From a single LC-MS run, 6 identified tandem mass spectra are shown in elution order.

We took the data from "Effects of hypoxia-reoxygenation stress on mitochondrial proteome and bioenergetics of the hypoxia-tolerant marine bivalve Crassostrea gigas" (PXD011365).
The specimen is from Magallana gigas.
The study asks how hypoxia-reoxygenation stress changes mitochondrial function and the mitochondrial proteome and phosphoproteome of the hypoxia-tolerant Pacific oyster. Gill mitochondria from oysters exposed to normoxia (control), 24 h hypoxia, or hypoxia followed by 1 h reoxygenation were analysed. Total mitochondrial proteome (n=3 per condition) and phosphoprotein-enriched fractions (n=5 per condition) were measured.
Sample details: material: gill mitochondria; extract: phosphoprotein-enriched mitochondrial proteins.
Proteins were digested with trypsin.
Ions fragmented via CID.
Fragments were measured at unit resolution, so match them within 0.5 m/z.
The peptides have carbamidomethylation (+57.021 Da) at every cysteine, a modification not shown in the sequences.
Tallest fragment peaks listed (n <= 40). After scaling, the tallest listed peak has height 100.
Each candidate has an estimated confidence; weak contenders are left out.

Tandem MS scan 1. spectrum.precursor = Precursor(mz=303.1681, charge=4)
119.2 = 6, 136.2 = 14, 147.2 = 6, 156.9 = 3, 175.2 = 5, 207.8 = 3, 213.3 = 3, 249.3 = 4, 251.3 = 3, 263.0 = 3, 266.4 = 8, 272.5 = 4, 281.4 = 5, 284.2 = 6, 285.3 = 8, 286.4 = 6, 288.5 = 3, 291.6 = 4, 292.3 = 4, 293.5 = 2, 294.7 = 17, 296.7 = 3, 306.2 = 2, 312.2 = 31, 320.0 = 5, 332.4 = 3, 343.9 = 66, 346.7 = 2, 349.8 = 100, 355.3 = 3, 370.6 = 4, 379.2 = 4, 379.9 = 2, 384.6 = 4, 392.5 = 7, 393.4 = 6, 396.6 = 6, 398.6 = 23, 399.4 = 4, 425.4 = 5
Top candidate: YIHSANVLHR (90%); alternatively YIHSANVIHR (5%)
Mass alone cannot separate the I and L versions.
Molecular formula: C54H84N18O14
Cleavages seen: 6 of 9
Precursor neutral mass: 1208.643 Da
Assignments (top candidate): 349.8 -> y9+++; 343.9 -> b6++; 312.2 -> y2; 398.6 -> y7++; 136.2 -> Y immonium; 425.4 -> y3; 175.2 -> y1

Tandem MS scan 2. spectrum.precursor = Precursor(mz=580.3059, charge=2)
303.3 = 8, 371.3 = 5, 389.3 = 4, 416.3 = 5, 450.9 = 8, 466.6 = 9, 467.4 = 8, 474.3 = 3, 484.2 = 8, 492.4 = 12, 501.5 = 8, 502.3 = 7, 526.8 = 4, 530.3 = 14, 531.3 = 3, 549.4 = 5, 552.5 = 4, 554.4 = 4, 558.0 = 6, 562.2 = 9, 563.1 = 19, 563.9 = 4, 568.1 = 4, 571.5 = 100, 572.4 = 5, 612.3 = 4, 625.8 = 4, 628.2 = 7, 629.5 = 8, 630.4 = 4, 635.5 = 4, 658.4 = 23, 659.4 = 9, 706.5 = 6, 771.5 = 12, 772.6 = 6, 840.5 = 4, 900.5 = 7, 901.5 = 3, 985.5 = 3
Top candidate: TGTEIQNIQR (99%)
Molecular formula: C47H82N16O18
Cleavages seen: 8 of 9
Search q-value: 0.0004
Precursor neutral mass: 1158.597 Da
Assignments: 571.5 -> p-H2O++; 658.4 -> y5; 530.3 -> y4; 771.5 -> y6; 492.4 -> y8-H2O++; 659.4 -> y5 isotope; 450.9 -> y7++; 303.3 -> y2; 484.2 -> b5-H2O; 501.5 -> y8++; 900.5 -> y7; 502.3 -> b5; 772.6 -> y6 isotope; 371.3 -> b4-H2O; 416.3 -> y3; 840.5 -> b8-NH3; 389.3 -> b4; 612.3 -> b6-H2O; 985.5 -> b9; 474.3 -> a5; 531.3 -> y4 isotope; 901.5 -> y7 isotope

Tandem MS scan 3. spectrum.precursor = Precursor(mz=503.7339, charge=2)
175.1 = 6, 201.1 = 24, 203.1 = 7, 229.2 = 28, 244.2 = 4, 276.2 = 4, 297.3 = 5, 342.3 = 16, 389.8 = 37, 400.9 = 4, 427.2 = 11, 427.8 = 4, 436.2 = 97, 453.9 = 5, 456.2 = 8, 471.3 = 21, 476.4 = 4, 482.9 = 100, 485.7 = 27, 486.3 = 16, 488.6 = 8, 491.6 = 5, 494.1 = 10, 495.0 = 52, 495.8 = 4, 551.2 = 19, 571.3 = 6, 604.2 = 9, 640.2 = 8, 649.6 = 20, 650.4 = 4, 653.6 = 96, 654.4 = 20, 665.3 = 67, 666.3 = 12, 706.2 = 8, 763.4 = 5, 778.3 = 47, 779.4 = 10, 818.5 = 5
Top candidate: DLLNDCTR (99%)
Molecular formula: C39H67N13O16S
Cleavages seen: 6 of 7
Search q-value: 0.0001
Precursor neutral mass: 1005.453 Da
Assignments: 436.2 -> y3; 665.3 -> y5; 495.0 -> p-H2O++; 778.3 -> y6; 389.8 -> y6++; 229.2 -> b2; 201.1 -> a2; 551.2 -> y4; 342.3 -> b3; 666.3 -> y5 isotope; 779.4 -> y6 isotope; 456.2 -> b4; 175.1 -> y1; 571.3 -> b5; 276.2 -> y2

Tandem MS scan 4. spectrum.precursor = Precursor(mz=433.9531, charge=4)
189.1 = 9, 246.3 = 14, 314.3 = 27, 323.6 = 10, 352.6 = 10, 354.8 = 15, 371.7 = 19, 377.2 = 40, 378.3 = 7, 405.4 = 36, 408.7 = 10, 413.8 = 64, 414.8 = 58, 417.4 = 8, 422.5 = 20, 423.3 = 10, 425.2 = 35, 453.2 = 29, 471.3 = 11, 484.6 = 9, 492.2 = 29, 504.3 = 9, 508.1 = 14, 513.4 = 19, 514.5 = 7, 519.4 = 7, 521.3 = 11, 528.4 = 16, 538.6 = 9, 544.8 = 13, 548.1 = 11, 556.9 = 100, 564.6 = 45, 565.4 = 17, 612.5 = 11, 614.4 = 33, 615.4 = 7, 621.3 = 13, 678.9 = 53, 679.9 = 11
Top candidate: TANFHHPYSWDMVK (99%)
Molecular formula: C80H109N21O21S
Cleavages seen: 7 of 13
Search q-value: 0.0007
From protein: Uncharacterized protein (A0A8W8HW99)
Precursor neutral mass: 1731.783 Da
Assignments: 678.9 -> b11++; 377.2 -> y3; 492.2 -> y4; 513.4 -> y8++; 528.4 -> b9++; 354.8 -> b6++; 246.3 -> y2; 621.3 -> b10++; 544.8 -> y13+++; 612.5 -> b10-H2O++; 484.6 -> b8++; 378.3 -> y3 isotope; 519.4 -> b9-H2O++

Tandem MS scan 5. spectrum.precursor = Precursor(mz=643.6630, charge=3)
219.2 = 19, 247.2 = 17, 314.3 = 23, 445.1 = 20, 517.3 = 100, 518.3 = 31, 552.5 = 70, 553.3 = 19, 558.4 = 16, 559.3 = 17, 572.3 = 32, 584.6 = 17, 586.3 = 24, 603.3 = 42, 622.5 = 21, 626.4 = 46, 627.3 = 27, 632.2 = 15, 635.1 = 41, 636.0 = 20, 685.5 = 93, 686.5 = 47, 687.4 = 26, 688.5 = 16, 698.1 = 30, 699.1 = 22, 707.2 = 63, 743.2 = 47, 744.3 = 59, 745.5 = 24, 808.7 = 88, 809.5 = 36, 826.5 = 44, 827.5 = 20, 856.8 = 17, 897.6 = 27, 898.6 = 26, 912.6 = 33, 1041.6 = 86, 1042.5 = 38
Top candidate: [Acetyl]-ATVMNPGIPYVGGIPGGMR (90%)
Molecular formula: C85H137N23O24S2
Cleavages seen: 6 of 18
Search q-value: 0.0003
From protein: Galectin (A0A8W8I555)
Precursor neutral mass: 1927.967 Da
Assignments: 517.3 -> y5; 808.7 -> y16++; 552.5 -> y11++; 707.2 -> b14++; 744.3 -> y8; 743.2 -> y15++; 826.5 -> b8; 518.3 -> y5 isotope; 698.1 -> b14-H2O++; 745.5 -> y8 isotope; 314.3 -> b3; 827.5 -> b8 isotope; 445.1 -> b4; 584.6 -> b11-H2O++; 559.3 -> b5

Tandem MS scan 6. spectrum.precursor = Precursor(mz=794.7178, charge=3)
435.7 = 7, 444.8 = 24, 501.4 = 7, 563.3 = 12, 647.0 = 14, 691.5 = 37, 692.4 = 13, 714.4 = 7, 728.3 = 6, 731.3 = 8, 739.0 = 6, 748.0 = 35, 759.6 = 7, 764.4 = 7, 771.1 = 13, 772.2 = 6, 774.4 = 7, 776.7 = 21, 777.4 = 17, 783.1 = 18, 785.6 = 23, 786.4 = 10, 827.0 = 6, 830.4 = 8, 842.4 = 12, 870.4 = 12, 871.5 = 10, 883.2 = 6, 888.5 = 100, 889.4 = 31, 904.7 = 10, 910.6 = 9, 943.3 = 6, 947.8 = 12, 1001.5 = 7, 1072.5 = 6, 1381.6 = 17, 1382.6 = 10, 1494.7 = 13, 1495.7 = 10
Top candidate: VDGNTMIVMDSFALPVEGTETR (90%)
Molecular formula: C101H164N26O36S2
Cleavages seen: 7 of 21
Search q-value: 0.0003
Precursor neutral mass: 2381.132 Da
Assignments: 888.5 -> y8; 691.5 -> b13++; 748.0 -> b14++; 889.4 -> y8 isotope; 444.8 -> y8++; 776.7 -> y14++; 1381.6 -> b13; 647.0 -> b12-H2O++; 1494.7 -> b14; 563.3 -> y5; 870.4 -> y8-H2O; 1382.6 -> b13 isotope; 1495.7 -> b14 isotope; 910.6 -> b17++; 731.3 -> b7; 830.4 -> b8; 501.4 -> y9++; 774.4 -> y7-NH3; 1001.5 -> y9; 714.4 -> b7-NH3; 739.0 -> b14-H2O++; 943.3 -> b9-H2O; 1072.5 -> y10; 883.2 -> y16++